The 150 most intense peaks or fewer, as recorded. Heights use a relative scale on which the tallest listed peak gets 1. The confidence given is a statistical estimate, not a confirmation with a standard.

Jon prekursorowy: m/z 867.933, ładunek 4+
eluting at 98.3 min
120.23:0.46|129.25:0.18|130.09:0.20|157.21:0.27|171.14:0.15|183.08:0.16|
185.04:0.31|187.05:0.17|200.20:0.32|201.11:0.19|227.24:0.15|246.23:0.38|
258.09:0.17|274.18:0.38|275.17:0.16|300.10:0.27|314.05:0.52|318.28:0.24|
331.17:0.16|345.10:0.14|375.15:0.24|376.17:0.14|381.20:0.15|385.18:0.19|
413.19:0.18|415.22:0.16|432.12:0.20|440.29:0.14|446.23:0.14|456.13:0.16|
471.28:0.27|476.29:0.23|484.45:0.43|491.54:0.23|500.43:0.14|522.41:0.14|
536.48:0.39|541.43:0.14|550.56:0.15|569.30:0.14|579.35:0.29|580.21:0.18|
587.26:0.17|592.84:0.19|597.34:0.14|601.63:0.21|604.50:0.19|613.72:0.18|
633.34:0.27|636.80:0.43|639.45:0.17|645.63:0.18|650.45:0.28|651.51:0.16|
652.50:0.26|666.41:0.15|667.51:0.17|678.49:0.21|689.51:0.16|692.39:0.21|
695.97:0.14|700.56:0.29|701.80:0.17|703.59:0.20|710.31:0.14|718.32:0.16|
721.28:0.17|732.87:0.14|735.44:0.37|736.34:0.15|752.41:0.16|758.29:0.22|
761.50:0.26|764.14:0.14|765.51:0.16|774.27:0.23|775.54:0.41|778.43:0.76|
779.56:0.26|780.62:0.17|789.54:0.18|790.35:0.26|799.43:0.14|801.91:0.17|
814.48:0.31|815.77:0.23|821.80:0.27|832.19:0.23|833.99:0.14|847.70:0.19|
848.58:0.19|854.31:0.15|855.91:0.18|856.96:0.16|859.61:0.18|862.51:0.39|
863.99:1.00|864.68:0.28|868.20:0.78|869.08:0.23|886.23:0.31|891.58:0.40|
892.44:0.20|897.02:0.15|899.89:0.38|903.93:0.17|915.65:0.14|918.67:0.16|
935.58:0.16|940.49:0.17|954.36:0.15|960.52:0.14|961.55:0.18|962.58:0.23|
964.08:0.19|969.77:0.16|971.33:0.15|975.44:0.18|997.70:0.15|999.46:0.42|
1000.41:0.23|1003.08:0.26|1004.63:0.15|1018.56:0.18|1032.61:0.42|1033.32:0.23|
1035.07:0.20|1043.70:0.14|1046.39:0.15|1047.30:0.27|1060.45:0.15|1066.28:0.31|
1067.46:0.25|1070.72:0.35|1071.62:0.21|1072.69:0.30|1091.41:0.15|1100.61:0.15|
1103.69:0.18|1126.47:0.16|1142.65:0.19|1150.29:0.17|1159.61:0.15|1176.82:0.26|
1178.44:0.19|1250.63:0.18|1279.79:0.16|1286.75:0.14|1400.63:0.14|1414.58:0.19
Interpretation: ALEVAEEKEAMAQFGSADSGASLGDILGAAFNK[Carbamyl]K, 90%
Mods: carbamylation on K33; Calculated monoisotopic mass: 3467.6879 Da; Matched intensity: 22%; Stretches of unproven order: A1-L2, E6-E9, M11-A12, G15-L23, G24-D25, K33-K34
Ion assignments: imm(F) at 120.23, b2 at 185.04, b3 at 314.05, y2 at 318.28, b4 at 413.19, y3 at 432.12, b5 at 484.45, b9(2+) at 500.43, y4 at 579.35, b12(2+) at 636.80, y5 at 650.45, y6 at 721.28, y7 at 778.43, y7 13C at 779.56, y8 at 891.58, y8 13C at 892.44, y20(2+) at 961.55, b9 at 999.46, b9 13C at 1000.41, y9 at 1004.63, y21(2+) at 1035.07, b10 at 1070.72, b10 13C at 1071.62, y11 at 1176.82, b13 at 1400.63

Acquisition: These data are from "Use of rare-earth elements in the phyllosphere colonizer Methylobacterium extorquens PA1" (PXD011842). Sample organism: Methylorubrum extorquens PA1. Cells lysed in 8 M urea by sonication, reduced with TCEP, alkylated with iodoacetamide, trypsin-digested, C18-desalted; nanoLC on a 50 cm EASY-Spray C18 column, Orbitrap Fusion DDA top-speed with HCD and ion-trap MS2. Experimental condition: strain: PA1; material: bacterial cells. Peptides were generated by digestion with trypsin. Mass spectrometer Orbitrap Fusion, fragmentation HCD. Fragment tolerance: 0.5 m/z.